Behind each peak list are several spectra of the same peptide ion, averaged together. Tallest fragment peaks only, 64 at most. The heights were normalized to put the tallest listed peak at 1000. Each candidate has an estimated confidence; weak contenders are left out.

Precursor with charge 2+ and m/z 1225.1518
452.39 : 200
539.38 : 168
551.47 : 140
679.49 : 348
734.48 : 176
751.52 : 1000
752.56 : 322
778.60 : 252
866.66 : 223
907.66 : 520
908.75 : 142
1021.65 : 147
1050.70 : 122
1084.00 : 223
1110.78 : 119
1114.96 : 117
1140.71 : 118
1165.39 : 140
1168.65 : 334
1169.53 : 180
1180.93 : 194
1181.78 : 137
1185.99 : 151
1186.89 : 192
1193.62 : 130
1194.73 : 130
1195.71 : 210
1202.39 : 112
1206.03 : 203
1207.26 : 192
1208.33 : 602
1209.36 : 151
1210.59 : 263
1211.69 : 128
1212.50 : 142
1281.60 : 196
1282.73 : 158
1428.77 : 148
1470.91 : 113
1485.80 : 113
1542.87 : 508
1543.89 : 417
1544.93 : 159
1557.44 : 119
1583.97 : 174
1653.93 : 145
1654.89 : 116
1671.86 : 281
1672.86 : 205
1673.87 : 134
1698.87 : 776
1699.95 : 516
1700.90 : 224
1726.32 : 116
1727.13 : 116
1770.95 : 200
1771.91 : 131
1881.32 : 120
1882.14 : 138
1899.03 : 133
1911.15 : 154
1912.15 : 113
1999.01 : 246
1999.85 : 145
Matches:
#1 [iTRAQ8plex]-FVQVEGGFAC[Carbamidomethyl]ALDLVNHIR: 99%
Backbone bonds with an ion: 14 of 18
Taxon: Arabidopsis thaliana
Order taken from the database: L14-V15, N16-R19
Fragment ions:
452.39 → b1
539.38 → y4
551.47 → b2
679.49 → b3
734.48 → y6-NH3 or y13-H2O++
751.52 → y6
752.56 → y6 13C
778.60 → b4
866.66 → y7
907.66 → b5
908.75 → b5 13C
1021.65 → b7
1050.70 → y9
1140.71 → a8
1168.65 → b8
1169.53 → b8 13C
1193.62 → y10-NH3
1210.59 → y10
1211.69 → y10 13C
1281.60 → y11
1282.73 → y11 13C
1428.77 → y12
1470.91 → b11
1485.80 → y13
1542.87 → y14
1543.89 → y14 13C
1583.97 → b12
1671.86 → y15
1672.86 → y15 13C
1698.87 → b13
1699.95 → b13 13C
1770.95 → y16
1771.91 → y16 13C
1899.03 → y17
1911.15 → b15
1912.15 → b15 13C

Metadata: The sample derives from Arabidopsis thaliana. Precursors were fragmented using CID. Fragment m/z values are accurate only to about 0.5.